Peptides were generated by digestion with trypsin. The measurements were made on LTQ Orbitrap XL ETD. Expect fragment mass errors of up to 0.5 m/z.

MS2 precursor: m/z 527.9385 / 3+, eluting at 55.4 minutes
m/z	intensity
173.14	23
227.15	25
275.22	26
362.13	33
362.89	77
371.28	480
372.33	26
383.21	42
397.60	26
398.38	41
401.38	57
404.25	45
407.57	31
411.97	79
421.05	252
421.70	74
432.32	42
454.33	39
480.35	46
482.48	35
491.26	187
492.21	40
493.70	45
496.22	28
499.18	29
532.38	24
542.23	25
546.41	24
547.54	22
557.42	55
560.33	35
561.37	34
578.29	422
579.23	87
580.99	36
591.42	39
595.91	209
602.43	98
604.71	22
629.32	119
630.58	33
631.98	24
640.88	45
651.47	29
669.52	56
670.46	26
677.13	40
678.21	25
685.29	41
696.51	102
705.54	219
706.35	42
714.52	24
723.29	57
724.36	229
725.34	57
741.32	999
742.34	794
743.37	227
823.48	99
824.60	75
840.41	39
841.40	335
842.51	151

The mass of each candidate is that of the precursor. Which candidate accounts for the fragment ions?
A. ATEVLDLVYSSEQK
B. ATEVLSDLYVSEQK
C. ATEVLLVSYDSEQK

(A)

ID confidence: 0.99
Ions assigned: y2 at 275.22, y3 at 404.25, y4 at 491.26, y5 at 578.29, y6 at 741.32, y6++ at 371.28, y7 at 840.41, y10++ at 591.42, y11++ at 640.88, y12++ at 705.54, b2 at 173.14, b6 at 629.32, b8 at 841.40, y6-H2O at 723.29, y12-H2O++ at 696.51, b4-H2O at 383.21, b8-H2O at 823.48, y7++ or b8++ at 421.05, y6-NH3 or b7-H2O at 724.36, y4 isotope at 492.21, y5 isotope at 579.23, b8 isotope at 842.51